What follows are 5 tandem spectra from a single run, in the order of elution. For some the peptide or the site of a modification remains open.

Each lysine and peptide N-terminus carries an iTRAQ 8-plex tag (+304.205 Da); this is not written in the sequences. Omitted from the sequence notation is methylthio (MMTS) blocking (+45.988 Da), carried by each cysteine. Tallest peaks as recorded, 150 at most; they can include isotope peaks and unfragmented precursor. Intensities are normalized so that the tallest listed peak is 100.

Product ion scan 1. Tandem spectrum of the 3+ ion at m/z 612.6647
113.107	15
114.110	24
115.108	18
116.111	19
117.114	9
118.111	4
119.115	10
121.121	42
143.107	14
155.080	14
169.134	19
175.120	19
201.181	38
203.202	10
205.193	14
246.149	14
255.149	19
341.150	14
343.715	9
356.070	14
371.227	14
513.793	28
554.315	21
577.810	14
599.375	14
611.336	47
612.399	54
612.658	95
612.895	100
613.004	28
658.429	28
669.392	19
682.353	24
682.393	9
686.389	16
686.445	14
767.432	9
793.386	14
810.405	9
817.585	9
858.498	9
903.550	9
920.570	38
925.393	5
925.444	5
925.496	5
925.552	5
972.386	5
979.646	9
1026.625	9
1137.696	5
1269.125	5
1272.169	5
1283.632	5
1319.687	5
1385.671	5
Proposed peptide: RGPAPQDQAGPGGAPR
Reliability: 0.90
Other contenders: nothing close
Precursor mass error: +1.0 ppm; Cleavages seen: 6 of 15; Order taken from the database: R1-A4, P5-Q6, A9-G10, P11-P15
Assigned peaks:
reporter 113.107
reporter 114.110
reporter 115.108
reporter 116.111
reporter 117.114
reporter 118.111
reporter 119.115
reporter 121.121
y1 175.120
y2-NH3 255.149
b4(2+) 343.715
b7(2+) 513.793
y6 554.315
b8(2+) 577.810
p(3+) 612.658
b4-NH3 669.392
y8 682.353
y9-NH3 793.386
y9 810.405
y10 925.444

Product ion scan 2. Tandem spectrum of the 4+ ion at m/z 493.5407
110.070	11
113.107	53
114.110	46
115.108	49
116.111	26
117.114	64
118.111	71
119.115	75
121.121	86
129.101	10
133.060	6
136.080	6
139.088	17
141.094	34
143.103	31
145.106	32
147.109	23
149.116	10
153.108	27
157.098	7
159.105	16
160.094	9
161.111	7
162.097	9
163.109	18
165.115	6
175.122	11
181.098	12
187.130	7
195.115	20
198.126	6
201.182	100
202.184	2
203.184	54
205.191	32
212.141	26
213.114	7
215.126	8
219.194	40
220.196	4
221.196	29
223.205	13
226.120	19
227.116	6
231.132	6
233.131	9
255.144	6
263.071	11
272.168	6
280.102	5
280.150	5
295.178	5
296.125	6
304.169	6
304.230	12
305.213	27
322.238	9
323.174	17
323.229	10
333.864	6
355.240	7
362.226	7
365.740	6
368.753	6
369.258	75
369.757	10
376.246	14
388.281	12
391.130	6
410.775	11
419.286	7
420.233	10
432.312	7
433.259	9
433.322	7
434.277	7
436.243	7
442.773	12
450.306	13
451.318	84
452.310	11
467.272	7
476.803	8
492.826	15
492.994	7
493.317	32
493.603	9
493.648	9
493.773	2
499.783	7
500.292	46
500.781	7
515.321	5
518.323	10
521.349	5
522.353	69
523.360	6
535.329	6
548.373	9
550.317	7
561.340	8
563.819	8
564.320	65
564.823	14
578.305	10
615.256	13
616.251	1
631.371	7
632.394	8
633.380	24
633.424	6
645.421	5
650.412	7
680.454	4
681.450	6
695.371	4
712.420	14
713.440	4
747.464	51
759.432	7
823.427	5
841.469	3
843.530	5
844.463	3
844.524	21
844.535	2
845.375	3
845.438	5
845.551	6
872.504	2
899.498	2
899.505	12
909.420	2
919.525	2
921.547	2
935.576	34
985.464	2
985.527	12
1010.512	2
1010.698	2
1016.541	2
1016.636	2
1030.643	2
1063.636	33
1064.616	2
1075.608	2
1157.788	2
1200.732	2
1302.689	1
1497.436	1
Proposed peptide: KM[Oxidation]DQPPQAK
Reliability: 0.99
Other contenders: nothing close
Precursor mass error: -2.5 ppm; Cleavages seen: 8 of 8; Order taken from the database: none
Assigned peaks:
reporter 113.107
reporter 114.110
reporter 115.108
reporter 116.111
reporter 117.114
reporter 118.111
reporter 119.115
reporter 121.121
cleaved tag 305.213
b1(2+) 369.258
b1(2+) iso1 369.757
internal-M[Oxidation]DQ 391.130
b2(2+) 442.773
y1 451.318
b3(2+) 500.292
y2 522.353
y2 iso1 523.360
b4(2+) 564.320
b4(2+) iso1 564.823
y3-NH3 633.380
y3 650.412
y4 747.464
y5 844.524
b3-CH4SO 935.576
b4-CH4SO 1063.636

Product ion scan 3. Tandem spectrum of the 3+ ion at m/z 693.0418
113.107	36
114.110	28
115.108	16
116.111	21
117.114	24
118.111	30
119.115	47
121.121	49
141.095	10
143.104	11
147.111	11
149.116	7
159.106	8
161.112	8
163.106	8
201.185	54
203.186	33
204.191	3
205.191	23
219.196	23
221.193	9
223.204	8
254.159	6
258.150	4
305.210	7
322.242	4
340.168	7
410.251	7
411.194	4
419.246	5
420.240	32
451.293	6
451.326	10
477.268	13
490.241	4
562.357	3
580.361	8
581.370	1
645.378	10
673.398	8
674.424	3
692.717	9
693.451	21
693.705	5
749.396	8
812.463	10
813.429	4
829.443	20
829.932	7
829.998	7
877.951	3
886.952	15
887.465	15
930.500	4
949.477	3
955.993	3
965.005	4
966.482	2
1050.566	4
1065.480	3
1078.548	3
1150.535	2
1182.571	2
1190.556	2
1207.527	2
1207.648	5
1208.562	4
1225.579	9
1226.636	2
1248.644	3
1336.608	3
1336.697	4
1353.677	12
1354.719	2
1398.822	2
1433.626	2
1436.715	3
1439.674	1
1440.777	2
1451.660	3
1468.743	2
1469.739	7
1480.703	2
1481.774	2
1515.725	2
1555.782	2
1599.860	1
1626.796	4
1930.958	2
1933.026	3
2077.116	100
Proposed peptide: DGPVRPQNAEEEK
Reliability: 0.90
Other contenders: nothing close
Precursor mass error: -1.2 ppm; Cleavages seen: 5 of 12; Order taken from the database: P3-R5, P6-E11
Assigned peaks:
reporter 113.107
reporter 114.110
reporter 115.108
reporter 116.111
reporter 117.114
reporter 118.111
reporter 119.115
reporter 121.121
b1 420.240
y1 451.326
b2 477.268
y2-H2O 562.357
y2 580.361
y2 iso1 581.370
b11(2+) 749.396
b5-NH3 812.463
y12(2+) 829.443
y8 1248.644
b12 1626.796
p 2077.116

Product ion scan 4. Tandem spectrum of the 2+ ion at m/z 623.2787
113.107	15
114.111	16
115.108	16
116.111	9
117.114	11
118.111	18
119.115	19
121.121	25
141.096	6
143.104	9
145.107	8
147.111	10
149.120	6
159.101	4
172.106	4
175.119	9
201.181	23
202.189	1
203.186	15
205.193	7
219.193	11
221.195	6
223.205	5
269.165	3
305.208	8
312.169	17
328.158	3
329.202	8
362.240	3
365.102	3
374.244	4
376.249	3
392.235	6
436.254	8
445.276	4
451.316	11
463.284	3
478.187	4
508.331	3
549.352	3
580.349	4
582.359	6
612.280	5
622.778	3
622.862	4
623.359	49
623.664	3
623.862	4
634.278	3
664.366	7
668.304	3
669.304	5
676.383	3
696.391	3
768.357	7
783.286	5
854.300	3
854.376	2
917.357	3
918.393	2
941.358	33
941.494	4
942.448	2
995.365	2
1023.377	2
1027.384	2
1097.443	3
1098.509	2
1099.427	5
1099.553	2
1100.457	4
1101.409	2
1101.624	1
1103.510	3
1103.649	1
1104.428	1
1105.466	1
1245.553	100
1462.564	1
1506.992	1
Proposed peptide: SACGVCPGR
Reliability: 0.99
Other contenders: nothing close
Precursor mass error: -1.0 ppm; Cleavages seen: 7 of 8; Order taken from the database: P7-G8
Assigned peaks:
reporter 113.107
reporter 114.111
reporter 115.108
reporter 116.111
reporter 117.114
reporter 118.111
reporter 119.115
reporter 121.121
y1 175.119
y3-NH3 312.169
b2-H2O 445.276
b2 463.284
y4 478.187
b3 612.280
y6 634.278
b4 669.304
b5 768.357
y7 783.286
y8 854.300
b6 917.357
p 1245.553

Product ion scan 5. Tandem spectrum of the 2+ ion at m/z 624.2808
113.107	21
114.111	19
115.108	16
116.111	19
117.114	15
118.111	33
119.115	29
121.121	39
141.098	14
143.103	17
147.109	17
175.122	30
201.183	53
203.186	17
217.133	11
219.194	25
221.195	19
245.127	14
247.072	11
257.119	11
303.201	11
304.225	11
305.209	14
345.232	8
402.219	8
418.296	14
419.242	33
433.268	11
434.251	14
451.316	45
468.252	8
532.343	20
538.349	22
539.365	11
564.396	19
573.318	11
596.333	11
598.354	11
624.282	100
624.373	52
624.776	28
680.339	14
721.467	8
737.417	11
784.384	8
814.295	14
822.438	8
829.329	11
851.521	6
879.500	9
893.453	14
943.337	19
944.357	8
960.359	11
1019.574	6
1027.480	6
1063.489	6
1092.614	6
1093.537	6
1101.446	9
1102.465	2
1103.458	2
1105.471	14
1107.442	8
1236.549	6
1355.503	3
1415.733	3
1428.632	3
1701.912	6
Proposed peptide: ECMDMLR
Reliability: 0.75
Other contenders: nothing close
Assigned peaks:
reporter 113.107
reporter 114.111
reporter 115.108
reporter 116.111
reporter 117.114
reporter 118.111
reporter 119.115
reporter 121.121
y1 175.122
y3-NH3 402.219
y3 419.242
b1 434.251
p(2+) 624.282
y6 814.295
b4 829.329
b5 960.359

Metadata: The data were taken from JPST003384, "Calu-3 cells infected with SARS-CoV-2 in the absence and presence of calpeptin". The sample was taken from Homo sapiens. Digested with trypsin. Spectra from TripleTOF 5600.